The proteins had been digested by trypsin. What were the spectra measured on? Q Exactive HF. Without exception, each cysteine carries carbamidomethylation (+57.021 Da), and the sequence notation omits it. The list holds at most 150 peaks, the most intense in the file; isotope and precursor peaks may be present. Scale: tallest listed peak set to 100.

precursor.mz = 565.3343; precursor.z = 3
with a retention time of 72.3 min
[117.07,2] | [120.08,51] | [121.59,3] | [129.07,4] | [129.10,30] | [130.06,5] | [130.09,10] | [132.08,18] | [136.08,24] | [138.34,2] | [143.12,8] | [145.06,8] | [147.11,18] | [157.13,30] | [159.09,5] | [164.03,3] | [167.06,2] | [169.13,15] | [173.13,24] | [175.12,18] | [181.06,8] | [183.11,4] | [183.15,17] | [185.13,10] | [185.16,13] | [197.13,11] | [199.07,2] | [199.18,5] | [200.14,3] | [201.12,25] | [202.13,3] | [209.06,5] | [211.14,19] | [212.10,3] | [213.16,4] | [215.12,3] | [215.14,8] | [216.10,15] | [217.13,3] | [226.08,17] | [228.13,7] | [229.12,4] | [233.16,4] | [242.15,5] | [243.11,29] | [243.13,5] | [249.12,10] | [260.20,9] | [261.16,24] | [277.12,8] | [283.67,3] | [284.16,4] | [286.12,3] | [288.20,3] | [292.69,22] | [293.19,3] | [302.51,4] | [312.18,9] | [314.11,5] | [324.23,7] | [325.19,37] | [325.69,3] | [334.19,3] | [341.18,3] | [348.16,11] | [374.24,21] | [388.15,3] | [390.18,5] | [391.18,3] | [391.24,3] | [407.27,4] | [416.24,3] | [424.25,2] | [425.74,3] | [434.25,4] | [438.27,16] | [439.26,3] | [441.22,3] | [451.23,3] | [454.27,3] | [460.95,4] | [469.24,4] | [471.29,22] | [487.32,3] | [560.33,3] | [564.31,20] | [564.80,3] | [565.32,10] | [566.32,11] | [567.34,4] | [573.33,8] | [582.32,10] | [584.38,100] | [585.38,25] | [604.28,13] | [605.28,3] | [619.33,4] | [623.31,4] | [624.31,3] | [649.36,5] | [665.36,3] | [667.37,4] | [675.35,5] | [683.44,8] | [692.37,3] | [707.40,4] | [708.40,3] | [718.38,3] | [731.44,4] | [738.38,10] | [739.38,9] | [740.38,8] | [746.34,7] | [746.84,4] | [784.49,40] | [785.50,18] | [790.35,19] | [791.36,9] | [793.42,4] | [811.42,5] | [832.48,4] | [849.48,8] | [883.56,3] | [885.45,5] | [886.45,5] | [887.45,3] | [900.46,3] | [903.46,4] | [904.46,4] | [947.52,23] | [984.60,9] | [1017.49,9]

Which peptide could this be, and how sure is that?
  GSPVQLQTVTVPIINK: 0.99

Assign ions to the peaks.
117.07: a2+ | 129.10: y1-H2O+ | 130.09: y1-NH3+ | 145.06: b2+ | 147.11: y1+ | 261.16: y2+ | 284.16: int. SPV | 292.69: y5++ | 293.19: y5++ isotope | 324.23: int. PII | 325.19: int. PVQ | 341.18: b4+ | 374.24: y3+ | 438.27: int. PVQL | 451.23: b5-H2O+ | 469.24: b5+ | 487.32: y4+ | 567.34: y5-NH3+ | 582.32: b6+ | 584.38: y5+ | 585.38: y5+ isotope | 667.37: int. PVQLQT | 683.44: y6+ | 692.37: b7-H2O+ | 784.49: y7+ | 785.50: y7+ isotope | 793.42: b8-H2O+ | 811.42: b8+ | 883.56: y8+ | 984.60: y9+
Apparently also in the isolation window: SQFEALNIWYEHR [z=3] - 175.12: y1+ | 216.10: b2+ | 312.18: y2+ | 441.22: y3+ | 604.28: y4+ | 903.46: b8+ | 1017.49: y7+